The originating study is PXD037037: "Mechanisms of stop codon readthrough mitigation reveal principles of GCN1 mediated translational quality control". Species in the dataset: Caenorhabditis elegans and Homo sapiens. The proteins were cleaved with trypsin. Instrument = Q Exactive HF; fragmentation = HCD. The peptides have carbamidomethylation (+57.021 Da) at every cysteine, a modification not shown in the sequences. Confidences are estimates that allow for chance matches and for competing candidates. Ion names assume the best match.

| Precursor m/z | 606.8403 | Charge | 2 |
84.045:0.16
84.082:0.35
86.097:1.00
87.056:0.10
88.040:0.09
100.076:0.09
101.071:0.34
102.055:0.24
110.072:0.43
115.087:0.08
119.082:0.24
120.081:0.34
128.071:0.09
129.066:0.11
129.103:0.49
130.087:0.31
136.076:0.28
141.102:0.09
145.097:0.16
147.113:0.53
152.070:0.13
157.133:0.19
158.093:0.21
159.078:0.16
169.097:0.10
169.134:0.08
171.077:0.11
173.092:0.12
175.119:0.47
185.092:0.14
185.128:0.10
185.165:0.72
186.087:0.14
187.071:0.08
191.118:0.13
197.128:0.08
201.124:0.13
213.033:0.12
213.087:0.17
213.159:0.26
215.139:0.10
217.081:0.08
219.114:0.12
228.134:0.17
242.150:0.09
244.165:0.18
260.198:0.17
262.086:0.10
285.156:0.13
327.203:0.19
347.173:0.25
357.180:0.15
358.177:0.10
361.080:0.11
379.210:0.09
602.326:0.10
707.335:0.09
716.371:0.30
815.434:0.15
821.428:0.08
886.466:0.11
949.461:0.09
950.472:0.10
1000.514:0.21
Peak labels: 84.082 [imm K-17], 86.097 [imm L/I], 87.056 [imm N], 129.103 [y1-18], 130.087 [y1-17], 147.113 [y1], 185.165 [a2], 213.159 [b2], 260.198 [y2], 285.156 [NAV internal], 327.203 [b3], 602.326 [y5], 716.371 [y6], 815.434 [y7], 821.428 [b8-18], 886.466 [y8], 1000.514 [y9]
First choice: VLNAVNNNNLK 0.99
Modifications: none
Formula: C51H89N17O17
Monoisotopic mass: 1211.6622 Da
Matched intensity: 42%
From protein: Serine carboxypeptidase ctsa-1.2 (ctsa-1.2, P52715)